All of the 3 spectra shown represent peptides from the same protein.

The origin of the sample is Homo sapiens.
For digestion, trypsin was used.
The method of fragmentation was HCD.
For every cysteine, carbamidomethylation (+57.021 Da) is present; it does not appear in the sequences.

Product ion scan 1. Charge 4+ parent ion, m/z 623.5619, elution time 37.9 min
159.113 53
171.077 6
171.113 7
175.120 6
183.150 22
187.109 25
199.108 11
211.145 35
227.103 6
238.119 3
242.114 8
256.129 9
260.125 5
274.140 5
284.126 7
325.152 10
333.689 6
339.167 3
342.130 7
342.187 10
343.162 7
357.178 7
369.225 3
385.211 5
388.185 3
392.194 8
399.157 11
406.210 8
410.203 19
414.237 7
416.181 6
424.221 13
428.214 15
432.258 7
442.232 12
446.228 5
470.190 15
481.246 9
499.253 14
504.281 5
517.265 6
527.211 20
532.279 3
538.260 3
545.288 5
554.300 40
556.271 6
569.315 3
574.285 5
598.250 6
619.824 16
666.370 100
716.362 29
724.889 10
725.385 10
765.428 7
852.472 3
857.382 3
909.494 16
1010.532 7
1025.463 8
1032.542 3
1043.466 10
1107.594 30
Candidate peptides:
1) SVSTAAGPEDQPLMPTGSVPHSGLR (confident)
Annotated peaks:
a2: 159.11
GL internal: 171.11
y1: 175.12
PL-CO internal: 183.15
b2: 187.11
PT internal: 199.11
PL internal: 211.15
PE internal: 227.10
STA-H2O internal: 242.11
b3-H2O: 256.13
STA internal: 260.13
b3: 274.14
GPE internal: 284.13
y6++: 333.69
PED internal: 342.13
PLM internal: 342.19
PTGS internal: 343.16
b4-H2O: 357.18
b5-H2O: 428.21
y4: 432.26
PTGSV internal: 442.23
b5: 446.23
PEDQ internal: 470.19
b6-H2O: 499.25
b6: 517.27
y11++: 554.30
b7-H2O: 556.27
y5: 569.32
b7: 574.29
y12++: 619.82
y6: 666.37
y14++: 724.89
y14++ M+1: 725.39
y8: 852.47
y9: 909.49
y10: 1010.53
b11-H2O: 1025.46
b11: 1043.47
y11: 1107.59

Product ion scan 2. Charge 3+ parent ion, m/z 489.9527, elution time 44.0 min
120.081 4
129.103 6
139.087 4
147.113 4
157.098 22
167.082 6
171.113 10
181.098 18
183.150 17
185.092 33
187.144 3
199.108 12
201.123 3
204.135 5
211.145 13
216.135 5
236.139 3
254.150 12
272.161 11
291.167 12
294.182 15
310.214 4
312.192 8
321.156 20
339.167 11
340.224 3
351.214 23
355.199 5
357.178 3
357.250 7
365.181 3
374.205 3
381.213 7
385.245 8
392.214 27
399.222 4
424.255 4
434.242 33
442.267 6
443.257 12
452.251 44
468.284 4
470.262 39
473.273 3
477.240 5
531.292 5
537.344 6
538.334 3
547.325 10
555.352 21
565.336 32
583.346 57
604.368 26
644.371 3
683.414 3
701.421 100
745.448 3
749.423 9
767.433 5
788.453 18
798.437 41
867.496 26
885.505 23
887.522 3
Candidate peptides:
1) PTLSALPSPLVTSGK (confident)
Annotated peaks:
y1-H2O: 129.10
y1: 147.11
PS-CO internal: 157.10
PS-H2O internal: 167.08
a2: 171.11
b2-H2O: 181.10
LP-CO internal: 183.15
PS internal: 185.09
b2: 199.11
LS internal: 201.12
y2: 204.14
LP internal: 211.15
LSA-H2O internal: 254.15
LSA internal: 272.16
y3: 291.17
b3-H2O: 294.18
PLV internal: 310.21
b3: 312.19
y7++: 351.21
y4-H2O: 374.21
b4-H2O: 381.21
LSAL internal: 385.25
y4: 392.21
b4: 399.22
a5: 442.27
y9++: 443.26
b5-H2O: 452.25
b5: 470.26
y5-H2O: 473.27
a6: 555.35
b6-H2O: 565.34
b6: 583.35
y6: 604.37
y7-H2O: 683.41
y7: 701.42
b8-H2O: 749.42
b8: 767.43
y8: 788.45
y9-H2O: 867.50
y9: 885.51

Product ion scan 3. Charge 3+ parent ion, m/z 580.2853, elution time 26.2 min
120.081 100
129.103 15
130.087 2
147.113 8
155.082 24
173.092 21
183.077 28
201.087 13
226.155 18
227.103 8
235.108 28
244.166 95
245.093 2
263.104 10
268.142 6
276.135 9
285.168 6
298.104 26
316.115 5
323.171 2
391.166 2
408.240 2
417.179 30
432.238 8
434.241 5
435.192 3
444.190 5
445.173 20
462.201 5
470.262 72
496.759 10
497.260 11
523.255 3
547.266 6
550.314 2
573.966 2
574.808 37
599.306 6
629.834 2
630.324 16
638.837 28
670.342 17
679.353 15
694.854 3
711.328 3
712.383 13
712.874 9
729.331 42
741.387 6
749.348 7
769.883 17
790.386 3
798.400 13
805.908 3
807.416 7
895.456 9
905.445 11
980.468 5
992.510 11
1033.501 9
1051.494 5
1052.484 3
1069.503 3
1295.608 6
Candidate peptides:
1) Q[Deamidated]ADFQRPPGAAEPEPK (confident)
Annotated peaks:
Imm-F: 120.08
y1-H2O: 129.10
y1-NH3: 130.09
y1: 147.11
PG internal: 155.08
a2: 173.09
b2-H2O: 183.08
b2: 201.09
y2-H2O: 226.16
EP internal: 227.10
DF-CO internal: 235.11
y2: 244.17
DF internal: 263.10
FQ internal: 276.14
QR internal: 285.17
b3-H2O: 298.10
b3: 316.12
PPGA internal: 323.17
FQR internal: 432.24
b4-H2O: 445.17
ADFQ internal: 462.20
y4: 470.26
y10++: 496.76
y10++ M+1: 497.26
PPGAAE internal: 523.26
DFQR internal: 547.27
y11++: 574.81
y5: 599.31
y12-H2O++: 629.83
y12-NH3++: 630.32
y12++: 638.84
y6: 670.34
b6-H2O: 729.33
y7: 741.39
y14++: 769.88
y8: 798.40
y9: 895.46
b9-H2O: 980.47
y10: 992.51
b10-H2O: 1051.49
b10-NH3: 1052.48
b10: 1069.50

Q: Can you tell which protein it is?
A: Leukocyte immunoglobulin-like receptor subfamily B member 4 (LILRB4, Q8NHJ6).

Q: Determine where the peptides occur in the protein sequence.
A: PTLSALPSPLVTSGK (124-138), SVSTAAGPEDQPLMPTGSVPHSGLR (231-255), QADFQRPPGAAEPEPK (295-310).

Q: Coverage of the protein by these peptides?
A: They cover 56 of 448 residues (12%).